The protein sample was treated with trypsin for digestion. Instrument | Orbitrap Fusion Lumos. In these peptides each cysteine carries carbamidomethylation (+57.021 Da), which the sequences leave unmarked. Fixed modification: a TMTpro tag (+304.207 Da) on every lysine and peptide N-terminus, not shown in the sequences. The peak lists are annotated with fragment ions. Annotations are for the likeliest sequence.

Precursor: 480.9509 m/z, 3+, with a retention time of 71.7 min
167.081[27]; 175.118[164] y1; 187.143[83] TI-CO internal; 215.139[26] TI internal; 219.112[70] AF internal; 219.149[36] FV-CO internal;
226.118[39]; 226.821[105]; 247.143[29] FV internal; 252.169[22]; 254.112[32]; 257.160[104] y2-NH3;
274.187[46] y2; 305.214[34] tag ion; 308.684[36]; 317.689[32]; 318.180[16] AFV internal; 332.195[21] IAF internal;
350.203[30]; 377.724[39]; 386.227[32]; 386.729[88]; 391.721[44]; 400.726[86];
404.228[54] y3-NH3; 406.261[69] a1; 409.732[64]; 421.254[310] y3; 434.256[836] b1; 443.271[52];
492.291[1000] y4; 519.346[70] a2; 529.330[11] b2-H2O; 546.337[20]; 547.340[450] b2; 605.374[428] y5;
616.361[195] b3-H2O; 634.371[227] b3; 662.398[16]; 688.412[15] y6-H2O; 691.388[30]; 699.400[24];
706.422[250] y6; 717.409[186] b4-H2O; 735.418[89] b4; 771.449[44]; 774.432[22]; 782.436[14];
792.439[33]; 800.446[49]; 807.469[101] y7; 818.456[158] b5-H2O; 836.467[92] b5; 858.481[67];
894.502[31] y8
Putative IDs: {"EISTTIAFVR": 0.99}
Modified residues: only the fixed ones
Calculated monoisotopic mass: 1439.8309 Da
Share of listed intensity explained: 83%
Bond coverage: 9 of 9
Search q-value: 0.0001
Precursor neutral mass: 1439.831 Da